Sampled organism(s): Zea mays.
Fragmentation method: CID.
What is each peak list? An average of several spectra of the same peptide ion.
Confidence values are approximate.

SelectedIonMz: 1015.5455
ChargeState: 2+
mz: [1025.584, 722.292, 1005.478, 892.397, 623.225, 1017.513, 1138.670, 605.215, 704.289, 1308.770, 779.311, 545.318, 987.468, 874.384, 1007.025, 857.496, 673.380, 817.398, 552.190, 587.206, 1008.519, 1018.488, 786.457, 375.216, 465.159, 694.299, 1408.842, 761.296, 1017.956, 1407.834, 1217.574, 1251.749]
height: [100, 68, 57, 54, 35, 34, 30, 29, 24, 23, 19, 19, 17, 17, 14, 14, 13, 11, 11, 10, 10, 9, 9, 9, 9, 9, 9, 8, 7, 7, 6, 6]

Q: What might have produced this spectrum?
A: TSEM[Oxidation]SAVGLLPAALQGIDIK
How sure: secure, 99%

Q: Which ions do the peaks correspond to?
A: y3 (375.216), b4 (465.159), y5 (545.318), b5 (552.190), b6-H2O (605.215), b6 (623.225), y6 (673.380), a7 (694.299), b7-H2O (704.289), b7 (722.292), b8-H2O (761.296), b8 (779.311), y7 (786.457), y8 (857.496), b9-H2O (874.384), b9 (892.397), b10-H2O (987.468), b10 (1005.478), p-NH3²⁺ (1007.025), y10 (1025.584), y11 (1138.670), y12 (1251.749), y13 (1308.770), y14 (1407.834), y14 13C (1408.842)

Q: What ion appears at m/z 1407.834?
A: The ion y14 accounts for m/z 1407.834: the last 14 residues (VGLLPAALQGIDIK), charge 1+.

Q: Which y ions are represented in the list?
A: y3, y5, y6, y7, y8, y10, y11, y12, y13 and y14.

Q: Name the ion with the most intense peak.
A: m/z 1025.584 is identified as y10, representing the last 10 residues (PAALQGIDIK), charge 1+.